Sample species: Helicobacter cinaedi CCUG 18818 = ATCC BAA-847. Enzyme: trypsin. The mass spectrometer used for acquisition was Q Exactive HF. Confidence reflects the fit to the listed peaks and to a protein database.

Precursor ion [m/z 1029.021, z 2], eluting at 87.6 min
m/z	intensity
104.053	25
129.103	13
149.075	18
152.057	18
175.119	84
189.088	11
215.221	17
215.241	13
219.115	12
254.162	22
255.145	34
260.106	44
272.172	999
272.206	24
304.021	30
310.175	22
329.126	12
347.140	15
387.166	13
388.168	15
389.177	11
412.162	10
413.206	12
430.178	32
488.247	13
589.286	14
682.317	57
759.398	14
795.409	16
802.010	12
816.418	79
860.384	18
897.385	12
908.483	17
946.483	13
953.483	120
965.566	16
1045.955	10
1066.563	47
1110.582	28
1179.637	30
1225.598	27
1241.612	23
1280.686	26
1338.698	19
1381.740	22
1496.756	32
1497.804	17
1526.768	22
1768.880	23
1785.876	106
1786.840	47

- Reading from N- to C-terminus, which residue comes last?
  Arginine (R)

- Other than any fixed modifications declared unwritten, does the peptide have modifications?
  None to report.

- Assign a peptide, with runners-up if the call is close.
  MQSTLDTTLIHGGLTTDPR - 99%

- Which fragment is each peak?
  272.172 y2, 953.483 y9, 1785.876 b17, 175.119 y1, 816.418 y8, 1066.563 y10, 260.106 b2, 255.145 y2-NH3, 430.178 b4-H2O, 1496.756 y14, 1179.637 y11, 1280.686 y12, 104.053 immonium M, 1241.612 b11, 254.162 y2-H2O, 1381.740 y13, 860.384 b8-H2O, 347.140 b3, 589.286 y5, 759.398 y7, 488.247 y4, 329.126 b3-H2O, 189.088 int(ST)

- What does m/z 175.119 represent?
  The peak at m/z 175.119 is the ion y1, which here means the last residue (R), charge 1+.

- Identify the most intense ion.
  m/z 272.172 is assigned as y2, that is, the last 2 residues (PR), charge 1+.